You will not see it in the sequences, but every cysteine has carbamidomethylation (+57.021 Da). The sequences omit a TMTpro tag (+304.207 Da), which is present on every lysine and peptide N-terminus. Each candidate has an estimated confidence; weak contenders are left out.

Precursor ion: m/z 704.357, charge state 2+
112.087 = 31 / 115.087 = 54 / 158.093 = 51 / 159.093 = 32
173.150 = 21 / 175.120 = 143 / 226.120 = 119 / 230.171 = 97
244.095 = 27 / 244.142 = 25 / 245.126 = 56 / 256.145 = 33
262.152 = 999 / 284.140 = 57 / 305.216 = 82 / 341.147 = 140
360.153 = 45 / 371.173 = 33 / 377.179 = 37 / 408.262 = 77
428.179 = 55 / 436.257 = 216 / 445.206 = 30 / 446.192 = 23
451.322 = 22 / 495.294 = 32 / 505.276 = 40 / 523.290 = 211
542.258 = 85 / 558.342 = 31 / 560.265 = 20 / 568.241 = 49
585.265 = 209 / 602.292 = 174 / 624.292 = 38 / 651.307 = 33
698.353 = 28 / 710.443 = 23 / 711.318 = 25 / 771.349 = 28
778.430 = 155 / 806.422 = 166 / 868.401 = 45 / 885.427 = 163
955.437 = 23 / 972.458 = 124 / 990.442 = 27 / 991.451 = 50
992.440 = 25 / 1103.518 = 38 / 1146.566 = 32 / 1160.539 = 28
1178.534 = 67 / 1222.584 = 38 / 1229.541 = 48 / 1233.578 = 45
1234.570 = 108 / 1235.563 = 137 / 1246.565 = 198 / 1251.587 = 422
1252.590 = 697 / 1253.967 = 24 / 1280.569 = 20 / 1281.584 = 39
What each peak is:
175.120: y1 +R
262.152: y2 +S
377.179: y3 +D
602.292: y5 +PQ
885.427: y7 +PW
972.458: y8 +S
436.257: b1 +M
523.290: b2 +S
806.422: b4 +PW
1146.566: b7 +PQD
158.093: y1-NH3
244.142: y2-H2O
245.126: y2-NH3
360.153: y3-NH3
585.265: y5-NH3
771.349: y6-NH3
868.401: y7-NH3
955.437: y8-NH3
505.276: b2-H2O
408.262: a1
495.294: a2
778.430: a4
226.120: PQ internal
244.095: QD internal
256.145: PW-CO internal
284.140: PW internal
341.147: PQD internal
371.173: SPW internal
428.179: PQDS internal
112.087: immonium R-NH3
159.093: immonium W
305.216: whole tag
First choice: MSPWPQDSR 0.99
PTMs: only the fixed ones
Monoisotopic mass: 1406.6937 Da
Share of listed intensity explained: 59%
Organism: Mus musculus
Observed mass: 1406.699 Da
Residues the ladder does not order: P3-W4, P5-Q6

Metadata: The sample was obtained from Mus musculus. The sample: material: medial prefrontal cortex. The enzyme used for digestion was trypsin. Mass spectrometer: Orbitrap Fusion Lumos.